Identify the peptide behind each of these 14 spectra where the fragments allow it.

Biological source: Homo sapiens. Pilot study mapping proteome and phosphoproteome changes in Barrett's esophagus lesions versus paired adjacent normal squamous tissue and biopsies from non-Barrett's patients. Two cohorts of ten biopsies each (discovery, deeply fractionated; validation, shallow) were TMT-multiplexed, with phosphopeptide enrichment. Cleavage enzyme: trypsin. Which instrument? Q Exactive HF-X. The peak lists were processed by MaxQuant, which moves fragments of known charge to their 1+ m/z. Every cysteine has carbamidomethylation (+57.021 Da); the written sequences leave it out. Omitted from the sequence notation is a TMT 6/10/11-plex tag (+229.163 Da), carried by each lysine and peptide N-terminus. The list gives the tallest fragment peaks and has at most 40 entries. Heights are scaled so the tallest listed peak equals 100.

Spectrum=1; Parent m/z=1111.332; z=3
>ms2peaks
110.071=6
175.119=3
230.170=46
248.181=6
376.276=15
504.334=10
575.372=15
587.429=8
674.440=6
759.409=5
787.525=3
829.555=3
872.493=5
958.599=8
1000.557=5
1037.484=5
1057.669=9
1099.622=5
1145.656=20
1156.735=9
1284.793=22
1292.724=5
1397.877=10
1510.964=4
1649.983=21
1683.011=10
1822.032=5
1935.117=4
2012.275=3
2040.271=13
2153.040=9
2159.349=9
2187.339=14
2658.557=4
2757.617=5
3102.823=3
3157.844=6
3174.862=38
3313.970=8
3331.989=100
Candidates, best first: {"KLEEVVQILGDKFPCTLVAQK": "99%"}
Modified residues: only the fixed ones | Elemental formula: C141[13C]16H263N31[15N]4O40S | Species: Homo sapiens | Measured neutral mass: 3330.974 Da
Matched peaks: 230.170 intact tag, 376.276 y1+, 504.334 y2+, 575.372 y3+, 587.429 b1+, 674.440 y4+, 787.525 y5+, 829.555 b3+, 958.599 b4+, 1057.669 b5+, 1145.656 y8+, 1156.735 b6+, 1284.793 b7+, 1292.724 y9+, 1397.877 b8+, 1510.964 b9+, 1649.983 y10+, 1683.011 b11+, 1822.032 y12+, 1935.117 y13+, 2012.275 a12+, 2040.271 b12+, 2159.349 a13+, 2187.339 b13+, 2658.557 b17+, 2757.617 b18+, 3331.989 precursor+

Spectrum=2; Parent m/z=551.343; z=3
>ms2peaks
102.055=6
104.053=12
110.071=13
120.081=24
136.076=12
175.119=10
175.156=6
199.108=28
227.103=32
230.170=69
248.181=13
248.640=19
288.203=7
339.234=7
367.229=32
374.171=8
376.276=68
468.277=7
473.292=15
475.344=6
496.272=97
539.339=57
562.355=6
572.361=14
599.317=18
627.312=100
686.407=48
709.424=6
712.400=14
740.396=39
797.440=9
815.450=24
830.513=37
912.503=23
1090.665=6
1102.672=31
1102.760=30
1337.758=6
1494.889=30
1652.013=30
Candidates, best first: {"KQDIFWK": "90%"}
Modified residues: only the fixed ones | Elemental formula: C71[13C]12H129N14[15N]3O17 | Species: Homo sapiens | Measured neutral mass: 1651.007 Da
Matched peaks: 120.081 Imm-F, 230.170 intact tag, 376.276 y1+, 562.355 y2+, 709.424 y3+, 830.513 b3+, 1090.665 b5+, 1652.013 precursor+

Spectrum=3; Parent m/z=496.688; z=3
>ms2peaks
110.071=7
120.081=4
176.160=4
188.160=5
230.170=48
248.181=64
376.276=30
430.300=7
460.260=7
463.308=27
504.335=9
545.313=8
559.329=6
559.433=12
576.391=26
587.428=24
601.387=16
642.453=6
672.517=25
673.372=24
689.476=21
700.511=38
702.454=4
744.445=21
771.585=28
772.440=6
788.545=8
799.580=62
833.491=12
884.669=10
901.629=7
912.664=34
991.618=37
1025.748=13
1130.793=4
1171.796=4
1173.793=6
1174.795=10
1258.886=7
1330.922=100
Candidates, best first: {"KLVIISK": "99%"}
Modified residues: only the fixed ones | Elemental formula: C62[13C]12H133N12[15N]3O15 | Species: Homo sapiens | Measured neutral mass: 1487.042 Da
Matched peaks: 230.170 intact tag, 376.276 y1+, 463.308 y2+, 559.433 a1+, 576.391 y3+, 587.428 b1+, 672.517 a2+, 689.476 y4+, 700.511 b2+, 771.585 a3+, 788.545 y5+, 799.580 b3+, 884.669 a4+, 901.629 y6+, 912.664 b4+, 1025.748 b5+

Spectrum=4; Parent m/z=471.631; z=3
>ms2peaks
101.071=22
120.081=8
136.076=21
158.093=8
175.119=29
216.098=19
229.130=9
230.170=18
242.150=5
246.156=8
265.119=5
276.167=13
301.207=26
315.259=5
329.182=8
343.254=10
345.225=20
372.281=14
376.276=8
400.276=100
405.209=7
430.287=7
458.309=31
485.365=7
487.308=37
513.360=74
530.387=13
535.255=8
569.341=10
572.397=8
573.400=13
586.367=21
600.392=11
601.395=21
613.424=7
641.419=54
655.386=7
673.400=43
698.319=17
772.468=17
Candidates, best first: {"AVIQVSQIVAR": "99%"}
Modified residues: only the fixed ones | Elemental formula: C60[13C]4H114N17[15N]O17 | Species: Homo sapiens | Measured neutral mass: 1411.871 Da
Matched peaks: 101.071 Imm-Q, 158.093 y1-NH3+, 175.119 y1+, 216.098 int SQ, 229.130 y2-NH3+, 230.170 intact tag, 242.150 int IQ, 246.156 y2+, 301.207 b1+, 329.182 int SQI, 345.225 y3+, 372.281 a2+, 400.276 b2+, 458.309 y4+, 485.365 a3+, 513.360 b3+, 569.341 y5-NH3+, 586.367 y5+, 613.424 a4+, 641.419 b4+, 655.386 y6-H2O+, 673.400 y6+, 772.468 y7+

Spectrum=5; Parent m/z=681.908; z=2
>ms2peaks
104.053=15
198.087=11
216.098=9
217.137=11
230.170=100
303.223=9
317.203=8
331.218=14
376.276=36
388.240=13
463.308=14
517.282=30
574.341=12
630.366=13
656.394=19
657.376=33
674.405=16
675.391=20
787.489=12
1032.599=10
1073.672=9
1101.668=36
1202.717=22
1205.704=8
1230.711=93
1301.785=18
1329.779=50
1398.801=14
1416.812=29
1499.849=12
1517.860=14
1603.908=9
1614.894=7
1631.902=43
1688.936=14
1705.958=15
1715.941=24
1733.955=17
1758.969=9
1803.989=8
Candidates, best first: {"TPMSVEIK": "90%"}
Modified residues: only the fixed ones | Elemental formula: C55[13C]8H109N11[15N]2O17S | Species: Homo sapiens | Measured neutral mass: 1361.801 Da
Matched peaks: 104.053 Imm-M, 230.170 intact tag, 303.223 a1+, 331.218 b1+, 376.276 y1+, 787.489 y5-NH3+, 1032.599 y7+

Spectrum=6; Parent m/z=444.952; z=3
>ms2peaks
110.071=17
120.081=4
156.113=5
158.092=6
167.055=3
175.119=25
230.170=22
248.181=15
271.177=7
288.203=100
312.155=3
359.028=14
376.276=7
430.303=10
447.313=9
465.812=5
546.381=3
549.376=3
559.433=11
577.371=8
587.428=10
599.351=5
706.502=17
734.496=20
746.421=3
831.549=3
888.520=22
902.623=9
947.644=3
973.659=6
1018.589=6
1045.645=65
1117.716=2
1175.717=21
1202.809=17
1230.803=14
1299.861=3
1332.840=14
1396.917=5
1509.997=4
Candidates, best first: {"KFPVDLR": "99%"}
Modified residues: only the fixed ones | Elemental formula: C57[13C]8H107N13[15N]2O14 | Species: Homo sapiens | Measured neutral mass: 1331.834 Da
Matched peaks: 120.081 Imm-F, 158.092 y1-NH3+, 175.119 y1+, 230.170 intact tag, 271.177 y2-NH3+, 288.203 y2+, 312.155 int PVD, 465.812 b4++, 559.433 a1+, 587.428 b1+, 599.351 y5+, 706.502 a2+, 734.496 b2+, 746.421 y6+, 831.549 b3+, 1045.645 b5+, 1332.840 precursor+

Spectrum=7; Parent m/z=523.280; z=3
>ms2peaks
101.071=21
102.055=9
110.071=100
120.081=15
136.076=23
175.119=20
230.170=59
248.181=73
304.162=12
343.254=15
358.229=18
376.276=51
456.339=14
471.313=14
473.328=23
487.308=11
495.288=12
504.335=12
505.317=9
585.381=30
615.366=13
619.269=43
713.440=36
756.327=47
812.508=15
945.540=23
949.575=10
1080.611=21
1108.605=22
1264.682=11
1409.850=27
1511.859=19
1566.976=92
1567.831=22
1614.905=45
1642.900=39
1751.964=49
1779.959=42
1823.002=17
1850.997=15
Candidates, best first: {"LLEQVHGEEER": "99%"}
Modified residues: only the fixed ones | Elemental formula: C64[13C]4H111N18[15N]O23 | Species: Homo sapiens | Measured neutral mass: 1566.818 Da
Matched peaks: 101.071 Imm-Q, 102.055 Imm-E, 110.071 Imm-H, 175.119 y1+, 230.170 intact tag, 304.162 y2+, 343.254 b1+, 456.339 b2+, 495.288 b7-NH3++, 585.381 b3+, 619.269 y5+, 713.440 b4+, 756.327 y6+, 812.508 b5+, 949.575 b6+, 1264.682 b9+, 1567.831 precursor+

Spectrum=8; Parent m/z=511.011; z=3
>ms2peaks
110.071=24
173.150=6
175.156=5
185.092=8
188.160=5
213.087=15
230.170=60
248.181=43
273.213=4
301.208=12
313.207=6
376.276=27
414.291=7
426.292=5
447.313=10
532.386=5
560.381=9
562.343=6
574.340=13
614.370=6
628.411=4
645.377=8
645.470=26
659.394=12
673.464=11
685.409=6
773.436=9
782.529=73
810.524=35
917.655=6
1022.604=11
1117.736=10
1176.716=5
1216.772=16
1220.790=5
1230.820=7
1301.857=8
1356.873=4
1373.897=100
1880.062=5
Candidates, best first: {"AIAEAIKK": "70%", "ALEAAKIK": "20%"}
Measured neutral mass: 1530.011 Da
Matched peaks for the leading candidate: 230.170 intact tag, 273.213 a1+, 301.208 b1+, 376.276 y1+, 414.291 b2+, 614.370 b4+, 685.409 b5+, 917.655 y4+, 1117.736 y6+, 1230.820 y7+

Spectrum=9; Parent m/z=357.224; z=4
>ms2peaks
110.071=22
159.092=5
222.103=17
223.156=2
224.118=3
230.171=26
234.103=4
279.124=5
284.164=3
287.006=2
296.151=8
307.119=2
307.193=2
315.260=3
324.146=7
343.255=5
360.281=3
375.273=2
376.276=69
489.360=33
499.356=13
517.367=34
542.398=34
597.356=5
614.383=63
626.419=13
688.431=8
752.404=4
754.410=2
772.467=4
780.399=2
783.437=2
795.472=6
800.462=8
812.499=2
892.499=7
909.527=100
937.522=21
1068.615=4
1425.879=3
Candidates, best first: {"IRDWHLK": "99%"}
Modified residues: only the fixed ones | Elemental formula: C61[13C]8H110N16[15N]2O14 | Species: Homo sapiens | Measured neutral mass: 1424.867 Da
Matched peaks: 110.071 Imm-H, 159.092 Imm-W, 230.171 intact tag, 296.151 int WH-CO, 315.260 a1+, 324.146 int WH, 343.255 b1+, 376.276 y1+, 489.360 y2+, 499.356 b2+, 597.356 b3-NH3+, 614.383 b3+, 626.419 y3+, 772.467 a4+, 783.437 b4-NH3+, 795.472 y4-NH3+, 800.462 b4+, 812.499 y4+, 909.527 a5+, 937.522 b5+, 1425.879 precursor+

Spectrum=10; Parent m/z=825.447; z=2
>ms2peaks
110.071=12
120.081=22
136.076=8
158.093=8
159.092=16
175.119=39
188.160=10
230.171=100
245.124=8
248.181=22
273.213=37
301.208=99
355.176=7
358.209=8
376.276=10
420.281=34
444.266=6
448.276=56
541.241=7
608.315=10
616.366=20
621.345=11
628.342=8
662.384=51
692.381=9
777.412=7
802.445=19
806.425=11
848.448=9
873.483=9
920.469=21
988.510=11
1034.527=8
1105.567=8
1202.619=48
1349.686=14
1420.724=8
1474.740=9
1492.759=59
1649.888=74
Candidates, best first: {"AFPAWADTSVLSR": "99%"}
Modified residues: only the fixed ones | Elemental formula: C73[13C]4H117N18[15N]O21 | Species: Homo sapiens | Measured neutral mass: 1648.879 Da
Matched peaks: 120.081 Imm-F, 158.093 y1-NH3+, 159.092 Imm-W, 175.119 y1+, 230.171 intact tag, 245.124 y2-NH3+, 273.213 a1+, 301.208 b1+, 355.176 int PAW, 358.209 y3-NH3+, 420.281 a2+, 448.276 b2+, 541.241 int PAWAD, 616.366 b4+, 662.384 y6+, 777.412 y7+, 802.445 b5+, 848.448 y8+, 873.483 b6+, 988.510 b7+, 1034.527 y9+, 1105.567 y10+, 1202.619 y11+, 1349.686 y12+, 1649.888 precursor+

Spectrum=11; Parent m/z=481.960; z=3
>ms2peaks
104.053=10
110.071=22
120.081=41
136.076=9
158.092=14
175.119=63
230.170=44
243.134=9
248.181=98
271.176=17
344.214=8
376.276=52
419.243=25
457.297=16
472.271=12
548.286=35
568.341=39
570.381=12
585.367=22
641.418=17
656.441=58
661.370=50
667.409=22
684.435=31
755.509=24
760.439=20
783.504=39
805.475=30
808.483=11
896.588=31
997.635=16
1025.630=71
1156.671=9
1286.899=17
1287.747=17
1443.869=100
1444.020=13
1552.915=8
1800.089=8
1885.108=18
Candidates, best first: {"RAAGVVLEMIR": "99%"}
Modified residues: only the fixed ones | Elemental formula: C60[13C]4H115N18[15N]O16S | Species: Homo sapiens | Measured neutral mass: 1442.858 Da
Matched peaks: 104.053 Imm-M, 158.092 y1-NH3+, 175.119 y1+, 230.170 intact tag, 243.134 int LE, 271.176 y2-NH3+, 419.243 y3+, 548.286 y4+, 568.341 b4-NH3+, 585.367 b4+, 656.441 a5+, 661.370 y5+, 667.409 b5-NH3+, 684.435 b5+, 755.509 a6+, 760.439 y6+, 783.504 b6+, 896.588 b7+, 997.635 a8+, 1025.630 b8+, 1156.671 b9+, 1443.869 precursor+

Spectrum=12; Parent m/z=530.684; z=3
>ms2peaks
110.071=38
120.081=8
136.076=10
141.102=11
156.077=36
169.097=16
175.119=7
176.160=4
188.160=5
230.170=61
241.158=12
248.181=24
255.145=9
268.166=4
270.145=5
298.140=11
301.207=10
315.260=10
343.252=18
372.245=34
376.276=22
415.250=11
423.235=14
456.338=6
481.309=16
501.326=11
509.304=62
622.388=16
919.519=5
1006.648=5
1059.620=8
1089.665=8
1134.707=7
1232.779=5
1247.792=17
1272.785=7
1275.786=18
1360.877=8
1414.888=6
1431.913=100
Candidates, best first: {"IIQCLKK": "90%"}
Modified residues: only the fixed ones | Elemental formula: C64[13C]12H135N14[15N]3O16S | Species: Homo sapiens | Measured neutral mass: 1589.030 Da
Matched peaks: 230.170 intact tag, 315.260 a1+, 343.252 b1+, 376.276 y1+, 456.338 b2+, 1006.648 y4+, 1134.707 y5+, 1247.792 y6+

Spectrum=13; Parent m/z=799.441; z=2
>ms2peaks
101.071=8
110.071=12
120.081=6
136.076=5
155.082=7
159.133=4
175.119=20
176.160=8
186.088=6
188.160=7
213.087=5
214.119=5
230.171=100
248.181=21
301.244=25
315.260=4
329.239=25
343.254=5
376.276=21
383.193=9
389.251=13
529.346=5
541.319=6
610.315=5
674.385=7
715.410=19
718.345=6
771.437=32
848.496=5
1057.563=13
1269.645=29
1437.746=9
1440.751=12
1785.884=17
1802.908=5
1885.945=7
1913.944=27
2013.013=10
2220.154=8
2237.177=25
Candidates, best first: {"VPDVQDGELQLR": "90%"}
Modified residues: only the fixed ones | Elemental formula: C66[13C]4H117N18[15N]O23 | Species: Homo sapiens | Measured neutral mass: 1596.867 Da
Matched peaks: 101.071 Imm-Q, 175.119 y1+, 230.171 intact tag, 301.244 a1+, 329.239 b1+, 529.346 y4+, 541.319 b3+, 715.410 y6+, 1057.563 y9+, 1269.645 y11+

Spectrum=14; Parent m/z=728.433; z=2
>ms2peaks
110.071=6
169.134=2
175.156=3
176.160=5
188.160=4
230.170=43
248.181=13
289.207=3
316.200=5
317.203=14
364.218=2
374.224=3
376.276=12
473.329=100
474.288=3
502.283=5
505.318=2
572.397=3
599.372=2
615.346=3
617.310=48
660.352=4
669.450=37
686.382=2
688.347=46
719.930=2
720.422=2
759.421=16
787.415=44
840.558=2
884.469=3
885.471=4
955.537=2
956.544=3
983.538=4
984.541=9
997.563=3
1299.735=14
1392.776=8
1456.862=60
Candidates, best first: {"SGQDAVPVPK": "99%"}
Modified residues: only the fixed ones | Elemental formula: C59[13C]8H112N14[15N]2O19 | Species: Homo sapiens | Measured neutral mass: 1454.851 Da
Matched peaks: 230.170 intact tag, 289.207 a1+, 317.203 b1+, 374.224 b2+, 376.276 y1+, 473.329 y2+, 474.288 a3+, 502.283 b3+, 572.397 y3+, 617.310 b4+, 660.352 a5+, 669.450 y4+, 688.347 b5+, 759.421 a6+, 787.415 b6+, 884.469 b7+, 955.537 a8+, 983.538 b8+